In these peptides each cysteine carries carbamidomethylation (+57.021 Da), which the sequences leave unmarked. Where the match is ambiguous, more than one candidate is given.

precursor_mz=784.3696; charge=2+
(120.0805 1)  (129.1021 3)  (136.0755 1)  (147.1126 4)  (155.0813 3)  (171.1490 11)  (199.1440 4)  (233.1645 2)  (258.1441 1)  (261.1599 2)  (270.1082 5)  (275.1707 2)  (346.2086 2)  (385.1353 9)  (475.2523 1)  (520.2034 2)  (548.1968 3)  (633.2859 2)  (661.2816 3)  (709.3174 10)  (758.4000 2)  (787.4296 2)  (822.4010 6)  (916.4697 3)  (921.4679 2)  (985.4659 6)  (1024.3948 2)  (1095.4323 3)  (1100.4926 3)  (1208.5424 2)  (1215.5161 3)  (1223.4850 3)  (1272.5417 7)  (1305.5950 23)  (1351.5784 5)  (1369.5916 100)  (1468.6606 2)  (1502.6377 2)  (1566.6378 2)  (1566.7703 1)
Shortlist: {"VVPGDDYLSM[Oxidation]EAQK": 0.99}
Calculated monoisotopic mass: 1566.7236 Da
Mass error: +0.7 ppm
Cleavages seen: 12 of 13
Observed mass: 1566.725 Da
Annotation: 129.1021 (y1-H2O), 136.0755 (Imm-Y), 147.1126 (y1), 155.0813 (int PG), 171.1490 (a2), 199.1440 (b2), 258.1441 (y2-NH3), 270.1082 (int PGD), 275.1707 (y2), 346.2086 (y3), 385.1353 (int PGDD), 475.2523 (y4), 548.1968 (int PGDDY), 661.2816 (int PGDDYL), 709.3174 (y6), 758.4000 (y7-CH4SO), 822.4010 (y7), 921.4679 (y8-CH4SO), 985.4659 (y8), 1100.4926 (y9), 1208.5424 (y11-CH4SO), 1215.5161 (y10), 1272.5417 (y11), 1305.5950 (y12-CH4SO), 1351.5784 (y12-H2O), 1369.5916 (y12), 1468.6606 (y13)

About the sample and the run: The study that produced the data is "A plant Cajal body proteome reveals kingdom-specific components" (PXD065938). Sampled organism(s): Nicotiana benthamiana. The study isolates plant Cajal bodies from Nicotiana benthamiana leaves by fluorescence-activated nuclei and particle sorting of coilin-GFP-labelled particles and profiles them by label-free proteomics against nuclear input and negative-control samples. TurboID proximity labelling with Cajal body proteins as baits, against free TurboID, complements the isolated proteome. The deposited runs are search-engine peak list partitions, each pooling spectra from all samples of one experiment. enzyme=trypsin. Fragment peaks have been charge-reduced to 1+ wherever their charge could be determined.